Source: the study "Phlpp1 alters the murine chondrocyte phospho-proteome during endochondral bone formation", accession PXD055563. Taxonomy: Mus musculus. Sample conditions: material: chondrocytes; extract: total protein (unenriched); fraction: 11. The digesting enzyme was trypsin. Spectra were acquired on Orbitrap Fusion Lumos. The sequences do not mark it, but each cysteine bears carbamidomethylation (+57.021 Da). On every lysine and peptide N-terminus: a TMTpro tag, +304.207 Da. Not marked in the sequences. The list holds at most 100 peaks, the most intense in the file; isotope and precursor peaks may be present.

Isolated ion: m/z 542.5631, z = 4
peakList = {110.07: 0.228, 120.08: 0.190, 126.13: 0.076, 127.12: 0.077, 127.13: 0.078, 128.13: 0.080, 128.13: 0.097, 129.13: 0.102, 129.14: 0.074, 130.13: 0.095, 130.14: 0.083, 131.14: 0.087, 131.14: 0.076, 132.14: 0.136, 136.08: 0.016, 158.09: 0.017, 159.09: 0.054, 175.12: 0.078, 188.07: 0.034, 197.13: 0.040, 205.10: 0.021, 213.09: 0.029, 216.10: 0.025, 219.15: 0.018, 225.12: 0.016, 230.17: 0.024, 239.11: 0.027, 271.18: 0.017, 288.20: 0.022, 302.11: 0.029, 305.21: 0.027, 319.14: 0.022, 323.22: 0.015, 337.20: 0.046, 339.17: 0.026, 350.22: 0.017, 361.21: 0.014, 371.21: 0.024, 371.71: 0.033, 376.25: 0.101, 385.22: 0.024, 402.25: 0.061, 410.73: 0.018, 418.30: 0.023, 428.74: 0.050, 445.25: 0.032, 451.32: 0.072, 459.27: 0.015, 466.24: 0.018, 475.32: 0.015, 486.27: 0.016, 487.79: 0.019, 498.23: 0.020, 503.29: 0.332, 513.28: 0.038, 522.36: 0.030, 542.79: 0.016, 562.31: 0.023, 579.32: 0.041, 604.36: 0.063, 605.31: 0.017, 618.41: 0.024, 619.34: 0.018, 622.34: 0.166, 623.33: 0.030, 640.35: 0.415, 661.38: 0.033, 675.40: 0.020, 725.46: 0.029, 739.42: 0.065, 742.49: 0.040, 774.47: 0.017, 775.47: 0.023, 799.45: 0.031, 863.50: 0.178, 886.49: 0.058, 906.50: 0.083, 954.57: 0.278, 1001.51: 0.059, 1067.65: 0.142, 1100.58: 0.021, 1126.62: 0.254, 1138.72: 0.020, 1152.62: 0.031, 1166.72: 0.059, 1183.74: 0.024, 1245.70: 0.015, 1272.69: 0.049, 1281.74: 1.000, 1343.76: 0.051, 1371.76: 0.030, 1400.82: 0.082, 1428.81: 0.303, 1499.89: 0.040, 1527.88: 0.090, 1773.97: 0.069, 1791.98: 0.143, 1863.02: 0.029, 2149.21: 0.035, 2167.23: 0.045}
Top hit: APIRPDIVN(+0.98)FVHTNLR
Confidence: high, 99%
PTMs: deamidation on N9
Formula: C92[13C]7H160N26[15N]2O26
Calculated monoisotopic mass: 2166.2234 Da
Precursor error: -0.1 ppm
Cleavages seen: 12 of 15
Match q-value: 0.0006
Precursor neutral mass: 2166.223 Da
Residues the ladder does not order: P2-R4, P5-D6
Annotation: 1281.74: b9; 640.35: y5; 503.29: y4; 1428.81: b10; 954.57: b6; 110.07: imm H; 120.08: imm F; 622.34: y5-H2O; 1791.98: y15; 1067.65: b7; 132.14: tag reporter; 129.13: tag reporter; 376.25: b1; 128.13: tag reporter; 130.13: tag reporter; 1527.88: b11; 131.14: tag reporter; 130.14: tag reporter; 1400.82: a10; 128.13: tag reporter; 127.13: tag reporter; 175.12: y1; 127.12: tag reporter; 131.14: tag reporter; 126.13: tag reporter; 129.14: tag reporter; 1773.97: y15-H2O; 739.42: y6; 402.25: y3; 1001.51: y8; 1166.72: b8; 886.49: y7; 2167.23: prec; 579.32: PIRPD internal; 1499.89: a11; 742.49: b4; 623.33: y5-NH3; 1863.02: b14-NH3; 725.46: b4-NH3; 213.09: PD internal; 305.21: intact tag; 239.11: HT internal; 216.10: TN internal; 385.22: y3-NH3; 288.20: y2; 1100.58: y9; 1138.72: a8; 466.24: HTNL internal; 158.09: y1-NH3; 271.18: y2-NH3; 486.27: y4-NH3; 361.21: y6-H2O²⁺